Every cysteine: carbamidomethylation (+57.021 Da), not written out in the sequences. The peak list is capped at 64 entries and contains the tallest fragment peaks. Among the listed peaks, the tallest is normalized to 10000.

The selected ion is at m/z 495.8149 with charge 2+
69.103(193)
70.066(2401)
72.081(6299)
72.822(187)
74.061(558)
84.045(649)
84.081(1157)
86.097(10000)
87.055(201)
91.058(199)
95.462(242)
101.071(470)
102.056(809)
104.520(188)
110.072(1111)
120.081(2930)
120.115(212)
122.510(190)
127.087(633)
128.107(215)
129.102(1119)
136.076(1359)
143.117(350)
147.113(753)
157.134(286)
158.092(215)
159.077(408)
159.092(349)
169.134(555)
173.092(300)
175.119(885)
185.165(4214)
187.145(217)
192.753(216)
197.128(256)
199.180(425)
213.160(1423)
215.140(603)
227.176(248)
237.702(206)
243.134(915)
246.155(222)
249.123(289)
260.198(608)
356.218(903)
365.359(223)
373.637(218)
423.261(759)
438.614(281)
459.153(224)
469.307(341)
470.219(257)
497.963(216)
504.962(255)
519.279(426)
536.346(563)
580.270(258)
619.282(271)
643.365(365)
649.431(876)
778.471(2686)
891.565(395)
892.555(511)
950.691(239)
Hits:
* VLEILYLK (prob. 99%)
Modifications: none; Calculated monoisotopic mass: 989.6161 Da; Error: -0.9 ppm; Matched intensity: 67%; Bonds covered: 7 of 7; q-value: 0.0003; Measured neutral mass: 989.615 Da
Ion assignments:
69.103(193) "?"
70.066(2401) "?"
72.081(6299) "immonium V"
72.822(187) "?"
74.061(558) "?"
84.045(649) "immonium E-H2O"
84.081(1157) "immonium K-NH3"
86.097(10000) "immonium L/I"
87.055(201) "?"
91.058(199) "?"
95.462(242) "?"
101.071(470) "?"
102.056(809) "immonium E"
104.520(188) "?"
110.072(1111) "?"
120.081(2930) "?"
120.115(212) "?"
122.510(190) "?"
127.087(633) "?"
128.107(215) "?"
129.102(1119) "y1-H2O"
136.076(1359) "immonium Y"
143.117(350) "?"
147.113(753) "y1"
157.134(286) "?"
158.092(215) "?"
159.077(408) "?"
159.092(349) "?"
169.134(555) "?"
173.092(300) "?"
175.119(885) "?"
185.165(4214) "a2"
187.145(217) "?"
192.753(216) "?"
197.128(256) "?"
199.180(425) "IL-CO internal"
213.160(1423) "b2"
215.140(603) "LE-CO internal"
227.176(248) "IL internal"
237.702(206) "?"
243.134(915) "LE internal"
246.155(222) "?"
249.123(289) "?"
260.198(608) "y2"
356.218(903) "LEI internal"
365.359(223) "?"
373.637(218) "?"
423.261(759) "y3"
438.614(281) "?"
459.153(224) "?"
469.307(341) "?"
470.219(257) "?"
497.963(216) "?"
504.962(255) "?"
519.279(426) "EILY internal"
536.346(563) "y4"
580.270(258) "?"
619.282(271) "?"
643.365(365) "?"
649.431(876) "y5"
778.471(2686) "y6"
891.565(395) "y7"
892.555(511) "?"
950.691(239) "?"

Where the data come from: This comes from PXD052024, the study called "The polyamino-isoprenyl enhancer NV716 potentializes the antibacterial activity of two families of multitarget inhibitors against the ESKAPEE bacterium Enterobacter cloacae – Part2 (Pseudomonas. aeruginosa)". This one is from Pseudomonas aeruginosa BWHPSA046. The sample was digested using trypsin. The instrument was Q Exactive Plus. Charge deconvolution was applied to those fragments whose charge was readable.